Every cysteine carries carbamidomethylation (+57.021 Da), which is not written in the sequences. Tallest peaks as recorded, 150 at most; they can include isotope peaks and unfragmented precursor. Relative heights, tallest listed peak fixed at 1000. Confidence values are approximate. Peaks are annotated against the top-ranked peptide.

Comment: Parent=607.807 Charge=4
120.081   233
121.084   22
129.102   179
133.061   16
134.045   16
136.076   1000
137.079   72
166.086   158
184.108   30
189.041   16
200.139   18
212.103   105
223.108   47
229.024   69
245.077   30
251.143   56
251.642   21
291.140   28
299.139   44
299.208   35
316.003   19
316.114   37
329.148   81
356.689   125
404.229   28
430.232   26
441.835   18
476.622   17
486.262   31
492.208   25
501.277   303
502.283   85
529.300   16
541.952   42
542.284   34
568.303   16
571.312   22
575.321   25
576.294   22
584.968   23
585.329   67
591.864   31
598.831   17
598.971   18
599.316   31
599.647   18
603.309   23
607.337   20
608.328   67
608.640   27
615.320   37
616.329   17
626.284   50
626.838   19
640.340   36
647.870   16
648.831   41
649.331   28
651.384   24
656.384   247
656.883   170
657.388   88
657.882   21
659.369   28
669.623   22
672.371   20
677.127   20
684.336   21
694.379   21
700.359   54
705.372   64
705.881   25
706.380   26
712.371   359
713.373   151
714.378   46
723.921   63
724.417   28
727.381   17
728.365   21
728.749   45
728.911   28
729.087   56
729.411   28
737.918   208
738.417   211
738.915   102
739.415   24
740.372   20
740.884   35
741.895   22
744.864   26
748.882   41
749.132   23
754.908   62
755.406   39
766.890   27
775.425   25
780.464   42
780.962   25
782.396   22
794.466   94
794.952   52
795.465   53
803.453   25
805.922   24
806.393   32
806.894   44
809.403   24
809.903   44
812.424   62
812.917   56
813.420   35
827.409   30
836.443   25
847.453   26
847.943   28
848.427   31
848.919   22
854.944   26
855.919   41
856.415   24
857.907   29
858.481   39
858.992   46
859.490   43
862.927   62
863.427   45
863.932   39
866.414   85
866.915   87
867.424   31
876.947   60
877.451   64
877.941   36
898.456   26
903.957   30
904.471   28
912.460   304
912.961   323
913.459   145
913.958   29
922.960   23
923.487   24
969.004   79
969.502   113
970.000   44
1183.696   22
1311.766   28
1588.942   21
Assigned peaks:
immonium Y 136.076
b17++ iso1 912.961
b17++ 912.460
immonium F 120.081
y1 166.086
b17++ iso2 913.459
b18++ iso1 969.502
y2 329.148
b18++ 969.004
immonium Y iso1 137.079
b16++ iso1 877.451
b13++ 705.372
b14++ 754.908
b15++ 812.424
b16++ 876.947
b18++ iso2 970.000
b15+++ 541.952
b12++ 648.831
b14++ iso1 755.406
int. DEA 316.114
b15+++ iso1 542.284
b17-NH3++ 903.957
b17++ iso3 913.958
b12++ iso1 649.331
y3 492.208
b16+++ 584.968
p-H2O++++ 603.309
immonium F iso1 121.084
Candidates, best first: {"KGPAPRETKDTDIVDEAIYYF": "90%"}
Mods: none | Formula: C110H166N26O36 | Explained intensity: 36% | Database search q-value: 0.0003 | From protein: Actin-related protein 2/3 complex subunit 3 (ARPC3, O15145) | Taxon: Homo sapiens | Order taken from the database: K1-D12
Looks chimeric with: KAVTEVLARTIEYLQPNPASRA/4 at m/z 607.59, with b2 200.139, b3 299.208, y5 501.277, b5 529.300, y6 615.320, y7 712.371, b12 1311.766

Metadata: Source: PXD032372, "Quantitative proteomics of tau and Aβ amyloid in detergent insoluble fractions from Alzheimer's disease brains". The sample comes from Homo sapiens. Sarkosyl-insoluble pellets from frontal cortex of Alzheimer's disease brains were analysed by quantitative proteomics to measure amyloid-beta and tau peptides and their modifications. All runs are from AD brains; there is no control group. Conditions of this sample: material: frontal cortex; clinical group: Alzheimer's disease. Proteolytic enzyme: Lys-N. Mass spectrometer Orbitrap Eclipse, fragmentation HCD.